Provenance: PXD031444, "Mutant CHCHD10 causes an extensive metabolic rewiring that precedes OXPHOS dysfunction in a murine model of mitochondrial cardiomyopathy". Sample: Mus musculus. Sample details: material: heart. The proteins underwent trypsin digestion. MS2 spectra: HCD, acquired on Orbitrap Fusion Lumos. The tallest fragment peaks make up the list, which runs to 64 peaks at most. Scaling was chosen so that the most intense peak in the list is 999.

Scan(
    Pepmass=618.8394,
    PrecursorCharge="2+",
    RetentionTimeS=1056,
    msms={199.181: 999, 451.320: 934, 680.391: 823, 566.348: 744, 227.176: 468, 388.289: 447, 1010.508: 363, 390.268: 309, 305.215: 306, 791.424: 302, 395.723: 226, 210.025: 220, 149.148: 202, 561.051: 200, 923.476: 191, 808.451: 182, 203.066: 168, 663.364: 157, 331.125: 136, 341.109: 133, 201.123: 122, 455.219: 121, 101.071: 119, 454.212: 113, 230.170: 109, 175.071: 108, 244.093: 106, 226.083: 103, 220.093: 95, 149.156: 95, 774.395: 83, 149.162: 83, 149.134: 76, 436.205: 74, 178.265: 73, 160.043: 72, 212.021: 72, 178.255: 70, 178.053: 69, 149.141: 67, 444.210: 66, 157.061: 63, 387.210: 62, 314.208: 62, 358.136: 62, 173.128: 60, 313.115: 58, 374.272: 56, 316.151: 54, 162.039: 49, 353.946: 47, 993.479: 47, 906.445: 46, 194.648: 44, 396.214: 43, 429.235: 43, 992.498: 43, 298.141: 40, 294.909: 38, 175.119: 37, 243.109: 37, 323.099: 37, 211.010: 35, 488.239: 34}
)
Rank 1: LLSDQNDK[TMTpro] (fairly high)
Chemical formula: C46[13C]7H90N12[15N]2O19; Calculated monoisotopic mass: 1235.6682 Da; Error: -3.2 ppm; Share of listed intensity explained: 68%; Cleavages seen: 6 of 7; Protein's organism: Mus musculus; Precursor neutral mass: 1235.664 Da; Order taken from the database: none
Annotation: y1 at 451.320, y2 at 566.348, y3 at 680.391, y4 at 808.451, y5 at 923.476, y6 at 1010.508, b2 at 227.176, b3 at 314.208, b4 at 429.235, y3-NH3 at 663.364, y4-NH3 at 791.424, y4-H2O++ at 395.723, y4-NH3++ at 396.214, y5-NH3 at 906.445, y6-H2O at 992.498, y6-NH3 at 993.479, a2 at 199.181, int. LS-CO at 173.128, int. SD-CO at 175.071, int. LS at 201.123, int. SD at 203.066, int. QN at 243.109, int. DQ at 244.093, int. LSD-H2O at 298.141, int. SDQ-H2O at 313.115, int. LSD at 316.151, int. SDQ at 331.125, int. DQN at 358.136, int. LSDQ at 444.210, imm Q at 101.071, tag ion at 305.215